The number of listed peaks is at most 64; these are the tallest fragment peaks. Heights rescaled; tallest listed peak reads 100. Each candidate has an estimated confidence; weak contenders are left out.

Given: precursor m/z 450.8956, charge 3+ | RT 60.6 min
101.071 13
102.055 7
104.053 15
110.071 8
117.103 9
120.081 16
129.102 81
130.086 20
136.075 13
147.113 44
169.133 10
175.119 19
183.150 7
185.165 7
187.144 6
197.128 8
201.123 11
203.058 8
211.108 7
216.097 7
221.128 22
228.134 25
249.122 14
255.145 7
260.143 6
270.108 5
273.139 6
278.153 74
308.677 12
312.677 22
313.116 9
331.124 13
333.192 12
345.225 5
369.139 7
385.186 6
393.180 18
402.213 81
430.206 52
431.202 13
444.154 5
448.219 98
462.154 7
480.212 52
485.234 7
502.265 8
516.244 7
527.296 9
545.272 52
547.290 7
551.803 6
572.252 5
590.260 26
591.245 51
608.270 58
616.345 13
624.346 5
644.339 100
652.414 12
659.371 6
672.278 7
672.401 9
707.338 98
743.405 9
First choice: KFGDPVVQSDMK 99%
PTMs: none | Elemental formula: C59H95N15O19S | Error: +0.0 ppm | Bonds covered: 9 of 11 | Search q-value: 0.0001 | From protein: Heat shock 70 kDa protein 1A (HSPA1A, P0DMV8) | Order taken from the database: K1-G3
Peak labels:
ion	m/z
b6	644.339
b4	448.219
y6	707.338
y1-H2O	129.102
y2	278.153
y5	608.270
b4-H2O	430.206
b5	545.272
y4	480.212
y5-NH3	591.245
y1	147.113
y5-H2O	590.260
internal-VQ	228.134
y1-NH3	130.086
y3	393.180
imm(F)	120.081
imm(M)	104.053
imm(Q)	101.071
a6	616.345
internal-QSD	331.124
b3	333.192
internal-PV-CO	169.133
internal-QSD-H2O	313.116
b7	743.405
internal-PV	197.128
b4-NH3++	216.097
y2-H2O	260.143
b5++	273.139
internal-GDP	270.108

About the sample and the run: Species listed for the study: Homo sapiens and Mus musculus. Proteins were subjected to digestion with trypsin. Measured on Q Exactive.